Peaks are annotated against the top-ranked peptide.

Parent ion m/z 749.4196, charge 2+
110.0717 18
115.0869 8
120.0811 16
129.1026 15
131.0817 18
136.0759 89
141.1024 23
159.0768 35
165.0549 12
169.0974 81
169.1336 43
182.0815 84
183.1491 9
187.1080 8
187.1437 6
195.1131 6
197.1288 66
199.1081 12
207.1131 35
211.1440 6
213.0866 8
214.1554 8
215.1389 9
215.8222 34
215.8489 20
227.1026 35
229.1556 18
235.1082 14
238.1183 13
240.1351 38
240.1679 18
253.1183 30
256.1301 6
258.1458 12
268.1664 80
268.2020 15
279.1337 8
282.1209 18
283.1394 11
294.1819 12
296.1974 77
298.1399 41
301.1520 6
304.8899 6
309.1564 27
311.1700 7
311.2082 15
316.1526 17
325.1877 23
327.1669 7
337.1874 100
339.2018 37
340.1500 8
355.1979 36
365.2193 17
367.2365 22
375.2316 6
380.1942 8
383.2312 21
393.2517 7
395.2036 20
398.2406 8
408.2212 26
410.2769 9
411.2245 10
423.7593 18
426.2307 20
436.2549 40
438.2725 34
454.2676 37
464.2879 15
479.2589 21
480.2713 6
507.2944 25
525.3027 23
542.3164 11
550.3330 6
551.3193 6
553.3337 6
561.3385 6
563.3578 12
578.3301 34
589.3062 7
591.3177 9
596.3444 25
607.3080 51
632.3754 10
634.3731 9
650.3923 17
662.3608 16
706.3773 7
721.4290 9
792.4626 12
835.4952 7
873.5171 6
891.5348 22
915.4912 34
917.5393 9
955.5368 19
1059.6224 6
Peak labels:
| m/z | ion |
|---|---|
| 136.0759 | imm(Y) |
| 182.0815 | y1 |
| 268.1664 | int(APV) |
| 296.1974 | int(PVV) |
| 607.3080 | y6 |
| 240.1351 | b3 |
| 454.2676 | int(PVVSA) |
| 339.2018 | b4 |
| 355.1979 | int(VSAP) |
| 438.2725 | b5 |
| 578.3301 | b7-H2O |
| 253.1183 | y2 |
| 596.3444 | b7 |
| 507.2944 | b6-H2O |
| 525.3027 | b6 |
| 367.2365 | int(APVV) |
| 891.5348 | b10 |
| 383.2312 | int(PVVS) |
| 955.5368 | y10-H2O |
| 464.2879 | int(PVVPA) |
| 311.2082 | a4 |
| 235.1082 | y2-H2O |
| 238.1183 | int(SAP-H2O) |
| 563.3578 | int(PVVPAV) |
| 258.1458 | int(VSA) |
| 792.4626 | b9 |
| 410.2769 | a5 |
| 115.0869 | a2 |
| 340.1500 | y3 |
| 589.3062 | y6-H2O |
| 393.2517 | int(PVVP) |
| 706.3773 | y7 |
| 551.3193 | int(PVVSAP) |
| 256.1301 | int(SAP) |
| 873.5171 | b10-H2O |
| 1059.6224 | b12 |
Shortlist:
#1 AAPVVSAPVVPAVSAY, almost certain
Modifications: none
Formula: C70H112N16O20
Calculated monoisotopic mass: 1496.8239 Da
Cleavages seen: 11 of 15
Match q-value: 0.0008
Taxon: Hermetia illucens
Stretches of unproven order: A1-P3, P8-V9, P11-A12

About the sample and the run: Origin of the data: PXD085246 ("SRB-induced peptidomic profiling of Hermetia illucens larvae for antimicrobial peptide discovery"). Organism of origin: Hermetia illucens. Sample conditions: material: whole larvae; time: fifth-instar larvae, 24 h after challenge; treatment: untreated control; extract: 8 M urea lysate, ultrafiltration filtrate (peptides). No protease digestion was performed before the peptides were measured. Recorded with HCD fragmentation (instrument: Q Exactive HF-X).